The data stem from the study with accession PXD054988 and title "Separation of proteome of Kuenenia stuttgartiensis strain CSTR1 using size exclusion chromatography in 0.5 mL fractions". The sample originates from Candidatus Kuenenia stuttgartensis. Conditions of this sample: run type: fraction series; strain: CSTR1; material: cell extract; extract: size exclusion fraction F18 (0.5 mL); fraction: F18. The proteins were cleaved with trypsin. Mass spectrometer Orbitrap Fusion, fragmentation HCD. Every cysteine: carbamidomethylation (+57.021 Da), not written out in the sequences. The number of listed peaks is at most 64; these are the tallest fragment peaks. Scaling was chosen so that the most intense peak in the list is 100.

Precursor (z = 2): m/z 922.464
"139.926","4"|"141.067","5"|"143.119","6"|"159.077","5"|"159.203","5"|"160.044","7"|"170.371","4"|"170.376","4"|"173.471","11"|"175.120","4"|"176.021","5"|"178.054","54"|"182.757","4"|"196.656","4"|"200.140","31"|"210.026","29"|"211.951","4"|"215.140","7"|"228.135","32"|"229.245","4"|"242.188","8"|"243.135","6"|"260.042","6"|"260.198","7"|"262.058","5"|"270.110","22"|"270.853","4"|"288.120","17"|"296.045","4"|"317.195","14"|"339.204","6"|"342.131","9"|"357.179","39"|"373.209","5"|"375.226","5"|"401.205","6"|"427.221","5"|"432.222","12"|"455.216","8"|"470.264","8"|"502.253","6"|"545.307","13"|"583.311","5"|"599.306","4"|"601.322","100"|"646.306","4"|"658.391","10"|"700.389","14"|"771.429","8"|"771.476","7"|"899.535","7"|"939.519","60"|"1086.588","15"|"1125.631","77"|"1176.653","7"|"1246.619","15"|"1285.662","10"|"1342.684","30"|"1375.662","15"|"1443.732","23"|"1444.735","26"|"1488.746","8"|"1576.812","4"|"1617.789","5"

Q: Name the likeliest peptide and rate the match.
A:
1. ASEITGCPEQLIIDAAR (99%)

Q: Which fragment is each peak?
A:
  141.07 b2-H2O
  159.08 b2
  175.12 y1
  270.11 b3-H2O
  288.12 b3
  317.20 y3
  373.21 a4
  401.21 b4
  432.22 y4
  502.25 b5
  545.31 y5
  658.39 y6
  771.48 y7
  899.54 y8
  1125.63 y10
  1285.66 y11
  1342.68 y12
  1443.73 y13
  1444.74 y13 isotope

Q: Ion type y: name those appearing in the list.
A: y1, y3, y4, y5, y6, y7, y8, y10, y11, y12 and y13.

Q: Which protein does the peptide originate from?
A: Similar to FeS molybdopterin oxidoreductase proteins (napA, Q1PVH1, Kuenenia stuttgartiensis), residues 277 to 293; it is shared, with other genes numbering 1.

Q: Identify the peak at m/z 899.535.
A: Identity of m/z 899.535: y8 - the last 8 residues (QLIIDAAR), charge 1+.